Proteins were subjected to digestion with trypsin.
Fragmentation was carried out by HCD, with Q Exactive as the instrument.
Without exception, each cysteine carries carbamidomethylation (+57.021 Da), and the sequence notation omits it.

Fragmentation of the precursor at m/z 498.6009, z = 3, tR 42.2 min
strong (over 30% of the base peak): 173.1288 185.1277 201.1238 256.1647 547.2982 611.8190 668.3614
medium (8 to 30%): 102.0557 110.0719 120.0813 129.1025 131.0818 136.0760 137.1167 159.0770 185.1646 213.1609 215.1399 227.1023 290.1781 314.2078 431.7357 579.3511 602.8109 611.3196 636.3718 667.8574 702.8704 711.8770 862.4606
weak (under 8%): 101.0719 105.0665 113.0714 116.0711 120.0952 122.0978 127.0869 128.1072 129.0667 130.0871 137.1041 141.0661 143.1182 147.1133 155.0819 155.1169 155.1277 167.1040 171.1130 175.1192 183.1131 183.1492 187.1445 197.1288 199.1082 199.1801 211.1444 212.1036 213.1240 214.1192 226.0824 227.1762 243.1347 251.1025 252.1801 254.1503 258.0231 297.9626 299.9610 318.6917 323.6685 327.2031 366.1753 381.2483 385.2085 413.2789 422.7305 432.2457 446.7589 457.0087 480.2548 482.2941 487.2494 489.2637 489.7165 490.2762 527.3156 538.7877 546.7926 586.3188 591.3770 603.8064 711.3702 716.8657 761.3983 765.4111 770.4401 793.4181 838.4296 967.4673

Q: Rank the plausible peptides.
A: ASLENSLR(+10.01)EVEAR(+10.01) 99%

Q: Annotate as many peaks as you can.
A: y10++ (611.8190), y11++ (668.3614), y2 (256.1647), y9++ (547.2982), y1 (185.1277), y12++ (711.8770), a2 (131.0818), immonium E (102.0557), b2 (159.0770), y10-H2O++ (602.8109), y12-H2O++ (702.8704), b3-H2O (254.1503), y8++ (490.2762), b2-H2O (141.0661), y9-NH3++ (538.7877), y3 (385.2085), y7++ (446.7589)

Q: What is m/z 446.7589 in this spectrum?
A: m/z 446.7589 is identified as y7++, representing the last 7 residues (LREVEAR), charge 2+.

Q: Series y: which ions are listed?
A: y1, y2, y3, y7, y8, y9, y10, y11 and y12.

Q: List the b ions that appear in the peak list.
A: b2.